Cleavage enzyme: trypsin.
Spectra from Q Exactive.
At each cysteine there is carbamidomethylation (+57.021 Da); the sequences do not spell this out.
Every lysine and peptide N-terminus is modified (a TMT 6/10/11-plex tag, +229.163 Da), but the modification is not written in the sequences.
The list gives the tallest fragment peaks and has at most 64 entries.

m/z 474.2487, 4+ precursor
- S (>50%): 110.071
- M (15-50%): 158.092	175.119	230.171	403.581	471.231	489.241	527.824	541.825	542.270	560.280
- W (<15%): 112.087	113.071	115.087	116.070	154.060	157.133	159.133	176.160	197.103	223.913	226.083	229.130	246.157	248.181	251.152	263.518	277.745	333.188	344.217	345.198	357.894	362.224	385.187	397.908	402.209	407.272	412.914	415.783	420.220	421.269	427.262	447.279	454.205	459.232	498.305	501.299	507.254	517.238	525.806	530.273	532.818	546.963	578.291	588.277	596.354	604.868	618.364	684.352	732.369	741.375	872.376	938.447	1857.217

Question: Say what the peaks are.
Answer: y1 (175.119), y2 (246.157), y3 (333.188), y4 (420.220), y5 (507.254), y6 (578.291), b1 (345.198), b2 (501.299), b2^2 (251.152), y1-17 (158.092), y2-17 (229.130), y4-18 (402.209), y5-18 (489.241), y6-18 (560.280), y10-98 (938.447), b3-17^2 (421.269), b5-17^2 (498.305), imm H (110.071), imm R-17 (112.087), intact tag (230.171)

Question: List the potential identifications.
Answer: DRKPGS(ph)HASSSAR (confidence 85%); or DRKPGSHAS(ph)SSAR (confidence 10%)

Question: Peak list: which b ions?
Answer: b1 and b2.

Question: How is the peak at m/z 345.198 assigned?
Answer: m/z 345.198 corresponds to b1, i.e. the first residue (D), charge 1+.